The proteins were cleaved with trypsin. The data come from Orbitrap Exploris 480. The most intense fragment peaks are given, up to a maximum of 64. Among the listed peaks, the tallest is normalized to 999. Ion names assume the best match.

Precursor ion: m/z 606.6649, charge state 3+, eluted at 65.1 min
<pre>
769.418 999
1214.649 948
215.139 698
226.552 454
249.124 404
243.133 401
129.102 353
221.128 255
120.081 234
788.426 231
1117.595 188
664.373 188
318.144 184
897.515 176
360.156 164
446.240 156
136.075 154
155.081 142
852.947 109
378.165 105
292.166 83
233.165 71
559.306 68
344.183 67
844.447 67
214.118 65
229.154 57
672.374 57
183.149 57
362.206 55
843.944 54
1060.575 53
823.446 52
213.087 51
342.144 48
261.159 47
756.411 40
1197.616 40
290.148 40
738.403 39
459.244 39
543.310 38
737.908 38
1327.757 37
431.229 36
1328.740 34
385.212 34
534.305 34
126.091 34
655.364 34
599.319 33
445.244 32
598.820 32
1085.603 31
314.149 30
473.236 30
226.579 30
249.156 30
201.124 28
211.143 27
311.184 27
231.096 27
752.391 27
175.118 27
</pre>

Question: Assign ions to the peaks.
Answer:
459.244 y4
672.374 y6
769.418 y7
385.212 y7 2+
897.515 y8
1060.575 y9
1117.595 y10
559.306 y10 2+
1214.649 y11
1327.757 y12
664.373 y12 2+
737.908 y13 2+
788.426 y14 2+
852.947 y15 2+
243.133 b2
344.183 b3
231.096 y2-H2O
752.391 y7-NH3
1197.616 y11-NH3
598.820 y11-H2O 2+
599.319 y11-NH3 2+
655.364 y12-H2O 2+
843.944 y15-H2O 2+
844.447 y15-NH3 2+
473.236 b4-H2O
215.139 a2
155.081 int. PG
183.149 int. LP-CO
211.143 int. LP
221.128 int. TF-CO
233.165 int. FL-CO
249.124 int. TF
261.159 int. FL
292.166 int. YK
311.184 int. PGR
318.144 int. PGY
360.156 int. ETF-H2O
362.206 int. TFL
378.165 int. ETF
431.229 int. LPGY
446.240 int. PGYK
120.081 imm(F)
136.075 imm(Y)
738.403 y13 2+ M+1

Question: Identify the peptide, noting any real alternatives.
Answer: IETFLPGYKPGRPITE [firm, 99%]

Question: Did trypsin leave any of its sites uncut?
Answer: None present.